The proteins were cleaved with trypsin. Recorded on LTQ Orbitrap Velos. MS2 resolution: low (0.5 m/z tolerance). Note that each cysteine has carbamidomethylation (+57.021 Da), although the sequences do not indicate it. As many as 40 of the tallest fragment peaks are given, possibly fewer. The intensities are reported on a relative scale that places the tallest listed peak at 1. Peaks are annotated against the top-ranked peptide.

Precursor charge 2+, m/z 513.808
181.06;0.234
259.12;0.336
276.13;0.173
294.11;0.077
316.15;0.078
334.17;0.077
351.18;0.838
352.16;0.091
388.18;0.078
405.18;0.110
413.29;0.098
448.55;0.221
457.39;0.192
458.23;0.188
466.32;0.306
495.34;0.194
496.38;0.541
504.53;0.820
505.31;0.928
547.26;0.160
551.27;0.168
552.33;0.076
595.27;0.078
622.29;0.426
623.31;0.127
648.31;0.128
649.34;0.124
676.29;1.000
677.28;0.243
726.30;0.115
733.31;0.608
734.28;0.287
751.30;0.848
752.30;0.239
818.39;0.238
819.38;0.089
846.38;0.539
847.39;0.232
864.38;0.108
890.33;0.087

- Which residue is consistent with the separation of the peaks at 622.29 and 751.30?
  The spacing of 129.01 matches glutamate (E), whose residue mass is 129.04.

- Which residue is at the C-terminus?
  Arginine, i.e. R.

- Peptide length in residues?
  It has 9 residues.

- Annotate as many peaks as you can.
  y1 at 181.06; y2 at 294.11; y3 at 351.18; y5 at 551.27; y6 at 622.29; y7 at 751.30; y8++ at 457.39; b3 at 405.18; b5 at 547.26; b6 at 676.29; b7 at 733.31; b8 at 846.38; y3-NH3 at 334.17; b2-NH3 at 259.12; b3-NH3 at 388.18; a6 at 648.31; a8 at 818.39; p-H2O++ at 504.53; y3 13C at 352.16; y5 13C at 552.33; y6 13C at 623.31; b6 13C at 677.28; y7 13C at 752.30; b8 13C at 847.39

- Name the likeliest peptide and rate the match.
  - LR(+6)EAAEGLR(+6) - 0.99